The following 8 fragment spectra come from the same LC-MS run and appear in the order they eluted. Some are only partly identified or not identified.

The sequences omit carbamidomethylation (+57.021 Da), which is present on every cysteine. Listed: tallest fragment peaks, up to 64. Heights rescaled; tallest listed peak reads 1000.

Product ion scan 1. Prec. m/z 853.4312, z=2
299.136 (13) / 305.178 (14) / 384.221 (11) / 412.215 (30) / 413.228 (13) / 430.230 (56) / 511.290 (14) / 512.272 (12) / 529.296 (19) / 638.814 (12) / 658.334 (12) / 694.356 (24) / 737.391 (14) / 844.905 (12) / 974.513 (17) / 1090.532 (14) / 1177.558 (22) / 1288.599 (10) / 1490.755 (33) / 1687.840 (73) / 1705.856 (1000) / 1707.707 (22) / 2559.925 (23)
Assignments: {"305.178": "y3", "1090.532": "y10", "1177.558": "y11", "638.814": "y12 2+", "1490.755": "y14", "430.230": "b4", "529.296": "b5", "1288.599": "b12", "299.136": "b3-H2O", "412.215": "b4-H2O", "511.290": "b5-H2O", "512.272": "b5-NH3", "844.905": "parent-NH3 2+", "1705.856": "parent"}
Shortlist: {"TNTLVSDKDNEALTGK": 0.90}
Calculated monoisotopic mass: 1704.8530 Da
Precursor mass error: -3.0 ppm
Explained intensity: 86%
Bonds covered: 6 of 15
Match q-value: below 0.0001

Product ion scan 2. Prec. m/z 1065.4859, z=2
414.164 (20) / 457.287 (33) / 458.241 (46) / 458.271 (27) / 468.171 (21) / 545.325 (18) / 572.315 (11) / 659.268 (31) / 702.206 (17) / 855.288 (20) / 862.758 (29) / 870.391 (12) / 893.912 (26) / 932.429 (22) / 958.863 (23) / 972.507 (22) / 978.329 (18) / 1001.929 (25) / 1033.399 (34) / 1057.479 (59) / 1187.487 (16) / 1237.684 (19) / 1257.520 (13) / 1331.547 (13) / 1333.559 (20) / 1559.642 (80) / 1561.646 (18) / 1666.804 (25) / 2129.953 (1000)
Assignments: {"870.391": "y8", "1187.487": "y11", "1331.547": "y13", "1559.642": "y15", "458.241": "b4", "1257.520": "y12-NH3", "2129.953": "parent"}
Shortlist: {"NVMLLPMGSSDDGAHSQNEK": 0.90}
Calculated monoisotopic mass: 2128.9518 Da
Precursor mass error: +2.6 ppm
Explained intensity: 69%
Bonds covered: 5 of 19
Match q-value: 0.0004

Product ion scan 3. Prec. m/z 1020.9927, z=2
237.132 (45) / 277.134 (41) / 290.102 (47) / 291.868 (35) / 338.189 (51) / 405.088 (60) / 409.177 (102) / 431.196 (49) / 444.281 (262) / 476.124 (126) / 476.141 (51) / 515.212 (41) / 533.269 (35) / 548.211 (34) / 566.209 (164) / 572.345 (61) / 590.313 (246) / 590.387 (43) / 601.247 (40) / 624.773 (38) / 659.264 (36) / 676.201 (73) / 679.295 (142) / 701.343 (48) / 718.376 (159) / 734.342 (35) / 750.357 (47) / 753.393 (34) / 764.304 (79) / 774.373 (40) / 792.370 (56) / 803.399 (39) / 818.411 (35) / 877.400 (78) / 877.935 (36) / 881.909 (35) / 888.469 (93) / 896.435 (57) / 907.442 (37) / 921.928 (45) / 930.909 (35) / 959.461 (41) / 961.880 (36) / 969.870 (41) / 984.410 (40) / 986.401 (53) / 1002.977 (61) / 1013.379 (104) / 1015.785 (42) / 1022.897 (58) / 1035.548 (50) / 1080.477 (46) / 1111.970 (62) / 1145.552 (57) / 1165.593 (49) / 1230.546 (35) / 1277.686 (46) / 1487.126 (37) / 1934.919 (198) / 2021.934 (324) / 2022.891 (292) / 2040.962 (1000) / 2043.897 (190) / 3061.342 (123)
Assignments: {"590.313": "y6", "718.376": "y7", "888.469": "y9", "1035.548": "y10", "1277.686": "y12", "764.304": "b7", "877.400": "b8", "701.343": "y7-NH3", "431.196": "b4-H2O"}
Shortlist: {"VTTM[Oxidation]DAELEFAVQPSTTGK": 0.90}
Calculated monoisotopic mass: 2039.9721 Da
Precursor mass error: -0.6 ppm
Explained intensity: 15%
Bonds covered: 6 of 18
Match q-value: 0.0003

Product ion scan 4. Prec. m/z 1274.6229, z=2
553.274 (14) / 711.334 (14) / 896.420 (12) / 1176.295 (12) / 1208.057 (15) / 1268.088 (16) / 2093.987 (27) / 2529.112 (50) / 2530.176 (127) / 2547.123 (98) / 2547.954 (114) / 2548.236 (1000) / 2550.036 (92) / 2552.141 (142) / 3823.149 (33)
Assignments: {"553.274": "y5", "711.334": "y7", "896.420": "y9", "2093.987": "y20", "2548.236": "parent"}
Shortlist: {"LLLDPNNELSMNGQLGQSASAGYR": 0.60}

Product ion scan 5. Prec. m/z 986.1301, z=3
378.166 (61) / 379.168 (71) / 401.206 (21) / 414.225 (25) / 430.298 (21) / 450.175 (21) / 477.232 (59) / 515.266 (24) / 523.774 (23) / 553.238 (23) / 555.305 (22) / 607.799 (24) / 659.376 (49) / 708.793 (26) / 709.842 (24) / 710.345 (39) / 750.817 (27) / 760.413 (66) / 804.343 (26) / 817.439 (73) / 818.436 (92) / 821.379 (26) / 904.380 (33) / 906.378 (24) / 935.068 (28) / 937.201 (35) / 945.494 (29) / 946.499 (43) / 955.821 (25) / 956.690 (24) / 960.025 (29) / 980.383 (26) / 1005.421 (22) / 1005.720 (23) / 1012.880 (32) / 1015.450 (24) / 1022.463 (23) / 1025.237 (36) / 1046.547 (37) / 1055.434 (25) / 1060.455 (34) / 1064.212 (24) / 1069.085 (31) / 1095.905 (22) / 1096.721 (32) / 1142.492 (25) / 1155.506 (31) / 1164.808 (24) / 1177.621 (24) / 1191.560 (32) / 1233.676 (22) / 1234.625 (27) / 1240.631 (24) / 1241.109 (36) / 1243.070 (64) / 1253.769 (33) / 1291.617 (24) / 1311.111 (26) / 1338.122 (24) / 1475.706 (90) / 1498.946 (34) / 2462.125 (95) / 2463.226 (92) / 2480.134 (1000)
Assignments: {"430.298": "y4", "659.376": "y7", "760.413": "y8", "817.439": "y9", "945.494": "y10", "1046.547": "y11", "523.774": "y11 2+", "709.842": "y14 2+", "1475.706": "y15", "2480.134": "y24", "378.166": "b3", "477.232": "b4", "515.266": "y11-NH3 2+", "607.799": "y13-H2O 2+", "2462.125": "y24-H2O", "710.345": "b7-H2O"}
Shortlist: {"DYVVPPGTECYVTGWGETQGTGGDGLLK": 0.90}
Calculated monoisotopic mass: 2955.3597 Da
Precursor mass error: +3.0 ppm
Explained intensity: 53%
Bonds covered: 10 of 27
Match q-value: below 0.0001

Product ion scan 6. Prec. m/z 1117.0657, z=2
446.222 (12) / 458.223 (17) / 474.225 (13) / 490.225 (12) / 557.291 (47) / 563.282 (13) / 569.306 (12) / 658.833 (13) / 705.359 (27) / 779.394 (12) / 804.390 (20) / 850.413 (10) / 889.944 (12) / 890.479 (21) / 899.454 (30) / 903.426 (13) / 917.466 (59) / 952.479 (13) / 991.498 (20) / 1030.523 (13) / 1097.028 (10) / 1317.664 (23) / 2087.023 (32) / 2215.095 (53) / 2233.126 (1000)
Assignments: {"569.306": "y4", "991.498": "y8", "658.833": "y11 2+", "952.479": "y17 2+", "458.223": "b4", "557.291": "b5", "917.466": "b9", "2087.023": "b19", "903.426": "y7-NH3", "899.454": "b9-H2O", "2233.126": "parent"}
Shortlist: {"LTDQVFGGVPLDAHDVFQFK": 0.90}
Calculated monoisotopic mass: 2232.1215 Da
Precursor mass error: -2.1 ppm
Explained intensity: 83%
Bonds covered: 7 of 19
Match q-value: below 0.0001

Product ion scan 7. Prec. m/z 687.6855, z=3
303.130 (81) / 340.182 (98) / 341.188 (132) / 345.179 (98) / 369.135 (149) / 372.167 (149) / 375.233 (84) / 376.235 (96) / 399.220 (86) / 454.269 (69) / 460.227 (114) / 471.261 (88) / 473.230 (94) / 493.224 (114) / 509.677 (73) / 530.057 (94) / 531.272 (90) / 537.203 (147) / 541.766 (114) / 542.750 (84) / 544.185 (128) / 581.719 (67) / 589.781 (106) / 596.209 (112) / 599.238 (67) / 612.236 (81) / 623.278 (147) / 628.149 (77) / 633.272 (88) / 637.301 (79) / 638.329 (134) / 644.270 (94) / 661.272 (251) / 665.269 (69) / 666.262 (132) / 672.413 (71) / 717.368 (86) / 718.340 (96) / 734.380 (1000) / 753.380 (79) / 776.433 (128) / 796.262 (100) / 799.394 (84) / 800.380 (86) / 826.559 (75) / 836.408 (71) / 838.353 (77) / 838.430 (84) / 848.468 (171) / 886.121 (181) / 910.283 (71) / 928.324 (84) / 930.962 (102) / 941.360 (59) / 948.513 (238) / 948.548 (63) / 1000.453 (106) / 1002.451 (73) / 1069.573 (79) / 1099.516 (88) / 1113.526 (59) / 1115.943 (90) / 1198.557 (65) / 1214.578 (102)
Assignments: {"375.233": "y3", "734.380": "y6", "948.513": "y8", "372.167": "b3", "661.272": "b6", "1000.453": "b9", "1113.526": "b10", "1214.578": "b11", "473.230": "y4-NH3"}
Shortlist: {"HSFMGTPLEITLPFDLSR": 0.90}
Calculated monoisotopic mass: 2060.0401 Da
Precursor mass error: -2.6 ppm
Explained intensity: 28%
Bonds covered: 7 of 17
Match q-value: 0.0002

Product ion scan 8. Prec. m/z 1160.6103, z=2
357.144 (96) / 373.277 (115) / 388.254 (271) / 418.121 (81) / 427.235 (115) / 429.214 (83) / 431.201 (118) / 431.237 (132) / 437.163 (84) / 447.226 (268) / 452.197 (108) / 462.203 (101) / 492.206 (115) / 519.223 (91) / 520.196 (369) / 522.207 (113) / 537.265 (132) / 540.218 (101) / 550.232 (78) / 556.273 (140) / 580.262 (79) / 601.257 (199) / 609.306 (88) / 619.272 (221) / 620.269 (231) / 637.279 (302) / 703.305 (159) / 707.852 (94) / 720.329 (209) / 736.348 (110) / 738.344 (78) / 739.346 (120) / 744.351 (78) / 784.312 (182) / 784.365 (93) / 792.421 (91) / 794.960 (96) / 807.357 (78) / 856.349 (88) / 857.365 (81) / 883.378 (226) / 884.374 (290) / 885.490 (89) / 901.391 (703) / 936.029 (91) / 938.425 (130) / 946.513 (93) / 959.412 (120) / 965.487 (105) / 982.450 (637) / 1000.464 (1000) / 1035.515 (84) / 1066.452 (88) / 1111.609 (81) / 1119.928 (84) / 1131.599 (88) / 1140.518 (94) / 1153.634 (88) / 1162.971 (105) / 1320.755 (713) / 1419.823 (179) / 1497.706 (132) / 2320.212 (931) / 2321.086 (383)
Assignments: {"373.277": "y3", "1320.755": "y12", "1419.823": "y13", "437.163": "b4", "637.279": "b6", "738.344": "b7", "901.391": "b8", "1000.464": "b9", "520.196": "b5-H2O", "619.272": "b6-H2O", "720.329": "b7-H2O", "883.378": "b8-H2O", "982.450": "b9-H2O", "2320.212": "parent"}
Shortlist: {"DGTYTVTYVPLTAGMYTLLLK": 0.90}
Calculated monoisotopic mass: 2319.2072 Da
Precursor mass error: -0.5 ppm
Explained intensity: 48%
Bonds covered: 6 of 20
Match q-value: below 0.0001

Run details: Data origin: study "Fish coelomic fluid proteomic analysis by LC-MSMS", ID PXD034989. Protease: trypsin. Which instrument? timsTOF Pro.